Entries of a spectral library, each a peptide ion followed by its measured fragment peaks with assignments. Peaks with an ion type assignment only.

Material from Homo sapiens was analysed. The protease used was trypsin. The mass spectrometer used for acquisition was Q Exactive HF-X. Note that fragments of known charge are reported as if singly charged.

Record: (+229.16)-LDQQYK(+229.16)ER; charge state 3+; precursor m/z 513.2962
101.07 8 immonium Q
102.06 3 immonium E
112.09 7 immonium R-NH3
136.08 22 immonium Y
158.09 6 y1-NH3
175.12 35 y1
230.17 100 tag ion
304.16 2 y2
315.26 6 a1
343.26 9 b1
458.28 32 b2
586.34 5 b3
644.39 3 y3-NH3
714.40 3 b4
807.45 3 y4-NH3
877.46 2 b5
1063.58 6 y6-NH3
1195.63 5 y7
How sure: 99%

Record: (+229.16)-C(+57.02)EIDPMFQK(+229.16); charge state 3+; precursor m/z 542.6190
101.07 3 immonium Q
102.06 3 immonium E
104.05 6 immonium M
120.08 61 immonium F
185.09 3 int(DP-CO)
201.11 7 int(PM-CO)
213.09 2 int(DP)
229.10 4 int(PM)
229.12 3 int(ID)
230.17 44 tag ion
244.16 4 y2-NH3^2
276.13 2 int(FQ)
362.21 6 a1
376.28 59 y1
390.20 17 b1
486.33 3 y2-H2O
487.31 18 y2-NH3
491.25 12 a2
504.34 41 y2
519.24 53 b2
604.33 11 a3
632.33 17 b3
634.38 1 y3-NH3
651.40 40 y3
729.35 6 b4-H2O
747.36 100 b4
782.45 2 y4
844.41 8 b5
How sure: 99%